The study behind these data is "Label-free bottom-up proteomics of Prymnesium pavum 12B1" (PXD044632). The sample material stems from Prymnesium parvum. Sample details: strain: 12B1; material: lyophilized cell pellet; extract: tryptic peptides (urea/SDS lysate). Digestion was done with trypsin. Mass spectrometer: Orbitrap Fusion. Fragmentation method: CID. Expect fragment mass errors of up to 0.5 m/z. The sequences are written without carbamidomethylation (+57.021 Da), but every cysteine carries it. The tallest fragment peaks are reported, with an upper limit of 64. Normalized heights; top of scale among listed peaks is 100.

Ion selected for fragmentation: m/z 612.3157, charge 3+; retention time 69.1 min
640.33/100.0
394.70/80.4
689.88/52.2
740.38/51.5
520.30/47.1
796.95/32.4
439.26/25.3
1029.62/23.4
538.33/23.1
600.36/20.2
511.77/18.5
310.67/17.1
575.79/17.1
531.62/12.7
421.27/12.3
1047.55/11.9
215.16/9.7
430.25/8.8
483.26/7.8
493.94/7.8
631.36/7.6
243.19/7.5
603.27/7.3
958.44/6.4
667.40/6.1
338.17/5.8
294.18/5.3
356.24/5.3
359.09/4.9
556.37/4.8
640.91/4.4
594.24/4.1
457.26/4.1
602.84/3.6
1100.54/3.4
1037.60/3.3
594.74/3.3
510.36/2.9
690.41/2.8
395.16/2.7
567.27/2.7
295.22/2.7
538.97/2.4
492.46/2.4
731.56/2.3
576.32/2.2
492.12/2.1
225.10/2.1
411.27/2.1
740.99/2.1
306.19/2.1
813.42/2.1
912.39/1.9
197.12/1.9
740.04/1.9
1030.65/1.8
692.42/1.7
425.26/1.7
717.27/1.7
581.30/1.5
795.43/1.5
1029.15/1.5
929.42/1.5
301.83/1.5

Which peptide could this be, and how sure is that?
ELLTVEQYAAPHPNPR [very high, 99%]

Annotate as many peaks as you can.
a2 215.16; b2-H2O 225.10; b2 243.19; y5²⁺ 310.67; b3-H2O 338.17; b3 356.24; y7²⁺ 394.70; y11-H2O³⁺ or y8-H2O²⁺ 421.27; y8²⁺ 430.25; b4-H2O 439.26; b4 457.26; y4 483.26; y9²⁺ 511.77; y14³⁺ 531.62; b5-H2O 538.33; b5 556.37; y10²⁺ 575.79; y5-NH3 603.27; y11²⁺ 640.33; b6-H2O 667.40; y12²⁺ 689.88; y13²⁺ 740.38; y14²⁺ 796.95; b7 813.42; b9-H2O 1029.62; b9-H2O iso1 1030.65; b9 1047.55; b10-H2O 1100.54